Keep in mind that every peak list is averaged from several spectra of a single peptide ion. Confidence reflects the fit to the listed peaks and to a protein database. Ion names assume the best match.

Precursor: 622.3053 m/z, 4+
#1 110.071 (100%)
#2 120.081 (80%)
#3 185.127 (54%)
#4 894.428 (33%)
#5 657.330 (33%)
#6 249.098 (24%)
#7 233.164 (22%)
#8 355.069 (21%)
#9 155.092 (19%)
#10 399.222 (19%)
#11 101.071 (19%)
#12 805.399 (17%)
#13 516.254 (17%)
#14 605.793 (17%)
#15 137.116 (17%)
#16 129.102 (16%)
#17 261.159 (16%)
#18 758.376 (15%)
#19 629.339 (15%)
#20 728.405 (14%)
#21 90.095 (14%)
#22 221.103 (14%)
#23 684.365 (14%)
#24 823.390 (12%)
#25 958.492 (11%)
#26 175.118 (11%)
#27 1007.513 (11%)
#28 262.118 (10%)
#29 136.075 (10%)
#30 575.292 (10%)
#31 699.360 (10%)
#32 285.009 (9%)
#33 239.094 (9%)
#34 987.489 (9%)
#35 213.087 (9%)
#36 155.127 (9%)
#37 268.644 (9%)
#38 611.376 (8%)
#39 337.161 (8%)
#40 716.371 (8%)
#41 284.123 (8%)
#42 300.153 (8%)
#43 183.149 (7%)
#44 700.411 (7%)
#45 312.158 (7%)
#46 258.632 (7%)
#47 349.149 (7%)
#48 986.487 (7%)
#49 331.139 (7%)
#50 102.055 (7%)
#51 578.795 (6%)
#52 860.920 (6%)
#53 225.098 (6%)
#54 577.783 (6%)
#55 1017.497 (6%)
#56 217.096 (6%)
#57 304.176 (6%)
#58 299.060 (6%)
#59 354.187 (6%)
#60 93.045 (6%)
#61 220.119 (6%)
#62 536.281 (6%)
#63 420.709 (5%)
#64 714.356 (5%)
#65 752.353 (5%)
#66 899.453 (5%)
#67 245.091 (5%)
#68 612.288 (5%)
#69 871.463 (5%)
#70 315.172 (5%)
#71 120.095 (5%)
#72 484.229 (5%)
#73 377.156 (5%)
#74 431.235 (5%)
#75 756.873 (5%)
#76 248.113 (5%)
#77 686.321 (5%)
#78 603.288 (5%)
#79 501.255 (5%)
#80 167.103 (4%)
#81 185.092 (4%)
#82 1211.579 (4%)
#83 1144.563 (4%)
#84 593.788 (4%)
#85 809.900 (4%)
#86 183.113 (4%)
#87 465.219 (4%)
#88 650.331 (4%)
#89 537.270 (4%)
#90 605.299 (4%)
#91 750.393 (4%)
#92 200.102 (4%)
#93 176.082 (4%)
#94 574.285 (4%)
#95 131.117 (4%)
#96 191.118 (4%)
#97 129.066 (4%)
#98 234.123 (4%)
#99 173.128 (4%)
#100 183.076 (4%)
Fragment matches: imm Q (101.071); imm E (102.055); imm H (110.071); imm F (120.081); imm Y (136.075); y1 (175.118); y3-NH3 (399.222); y11-NH3^2 (593.788); b13^2 (714.356); y15-NH3^2 (860.920)
Candidates, best first:
  KGLAEYSSHFYGSDSDARVIQR	15%
  IFAQHQPDAVM(+57.02)HLAAESHVDR(+57.02)	10%
  IFAQHQPDAVMHLAAESH(+57.02)VDR(+57.02)	10%
  IFAQHQPDAVMH(+57.02)LAAESHVDR(+57.02)	10%
  something unlisted	55%

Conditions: Sample from Escherichia coli. The technique used to fragment the peptides was HCD.